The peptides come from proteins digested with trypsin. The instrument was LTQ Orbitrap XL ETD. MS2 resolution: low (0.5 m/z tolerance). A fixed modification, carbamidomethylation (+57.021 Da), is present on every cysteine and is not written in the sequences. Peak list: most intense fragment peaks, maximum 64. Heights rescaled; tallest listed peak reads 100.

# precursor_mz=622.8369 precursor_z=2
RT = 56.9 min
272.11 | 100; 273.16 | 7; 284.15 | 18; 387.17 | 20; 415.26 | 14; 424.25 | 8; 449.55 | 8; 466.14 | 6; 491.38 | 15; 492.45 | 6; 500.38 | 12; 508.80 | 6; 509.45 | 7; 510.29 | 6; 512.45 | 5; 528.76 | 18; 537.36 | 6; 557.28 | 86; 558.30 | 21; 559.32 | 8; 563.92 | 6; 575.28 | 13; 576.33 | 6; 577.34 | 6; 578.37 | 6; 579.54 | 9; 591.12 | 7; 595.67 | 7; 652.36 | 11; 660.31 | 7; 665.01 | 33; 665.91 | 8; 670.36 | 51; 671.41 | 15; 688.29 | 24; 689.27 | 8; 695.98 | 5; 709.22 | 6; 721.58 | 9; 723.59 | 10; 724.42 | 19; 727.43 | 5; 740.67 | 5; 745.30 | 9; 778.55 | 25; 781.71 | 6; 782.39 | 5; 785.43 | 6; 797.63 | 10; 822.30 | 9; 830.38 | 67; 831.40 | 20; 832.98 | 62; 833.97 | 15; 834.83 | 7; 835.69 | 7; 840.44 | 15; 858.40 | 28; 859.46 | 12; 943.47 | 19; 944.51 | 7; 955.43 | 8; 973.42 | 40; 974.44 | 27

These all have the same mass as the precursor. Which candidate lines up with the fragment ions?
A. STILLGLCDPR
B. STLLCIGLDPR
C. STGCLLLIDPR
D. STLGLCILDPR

Which one? B, STLLCIGLDPR.

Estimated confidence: very strong
Fragment assignments: 272.11 is y2, 284.15 is b3-H2O, 387.17 is y3, 415.26 is b4, 500.38 is y4, 528.76 is y9^2, 557.28 is y5, 558.30 is y5 isotope, 575.28 is b5, 576.33 is b5 isotope, 579.54 is y10^2, 652.36 is y6-H2O, 660.31 is a6, 670.36 is y6, 671.41 is y6 isotope, 688.29 is b6, 689.27 is b6 isotope, 727.43 is b7-H2O, 745.30 is b7, 830.38 is y7, 831.40 is y7 isotope, 840.44 is b8-H2O, 858.40 is b8, 859.46 is b8 isotope, 943.47 is y8, 944.51 is y8 isotope, 955.43 is b9-H2O, 973.42 is b9, 974.44 is b9 isotope